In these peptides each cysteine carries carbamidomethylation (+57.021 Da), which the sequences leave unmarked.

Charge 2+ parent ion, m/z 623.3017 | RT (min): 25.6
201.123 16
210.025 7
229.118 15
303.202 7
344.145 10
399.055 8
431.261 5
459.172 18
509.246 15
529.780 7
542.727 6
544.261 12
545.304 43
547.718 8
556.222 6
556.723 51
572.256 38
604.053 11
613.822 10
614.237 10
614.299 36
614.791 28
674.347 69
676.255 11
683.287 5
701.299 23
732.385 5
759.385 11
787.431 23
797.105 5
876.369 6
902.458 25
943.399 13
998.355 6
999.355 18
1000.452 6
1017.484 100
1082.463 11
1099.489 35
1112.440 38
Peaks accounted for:
303.202  y3 +GVK
431.261  y4 +Q
545.304  y5 +N
674.347  y6 +E
787.431  y7 +L
902.458  y8 +D
1017.484  y9 +D
509.246  y9++
229.118  b2 +DI
344.145  b3 +D
459.172  b4 +D
572.256  b5 +L
701.299  b6 +E
943.399  b8 +NQ
1099.489  b10 +GV
1000.452  y9-NH3
683.287  b6-H2O
1082.463  b10-NH3
201.123  a2
544.261  a5
614.299  prec-H2O++
614.791  prec-NH3++
Putative peptide: DIDDLENQGVK
ID confidence: confident
Alternative assignments: none in contention
Modified residues: none; Theoretical neutral mass: 1244.5885 Da; Mass error: +0.3 ppm; Intensity explained: 71%; Precursor neutral mass: 1244.589 Da

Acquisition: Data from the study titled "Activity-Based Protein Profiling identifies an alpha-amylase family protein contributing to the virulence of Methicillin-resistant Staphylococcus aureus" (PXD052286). In terms of species, the sample is from Staphylococcus aureus. Activity-based protein profiling was used to find active retaining glycosidases in methicillin-resistant Staphylococcus aureus as possible drug targets. Live USA300 JE2 cells were labelled with a cocktail of three biotinylated glycosidase probes or with DMSO vehicle, in three biological replicates, and the probe-bound proteins were enriched on streptavidin and identified by LC-MS/MS. Candidate enzymes were then tested by CRISPRi silencing for growth, biofilm formation and virulence. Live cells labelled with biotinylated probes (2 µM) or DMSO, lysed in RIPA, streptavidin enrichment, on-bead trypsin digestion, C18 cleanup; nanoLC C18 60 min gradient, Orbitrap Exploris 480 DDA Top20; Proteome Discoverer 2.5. Sample details: strain: USA300 JE2; material: cells; medium: tryptic soy agar with 100 mM MgCl2; time: 24 h growth; extract: streptavidin enrichment of probe-labelled proteins. The peptides come from proteins digested with trypsin. Fragmentation was done with CID.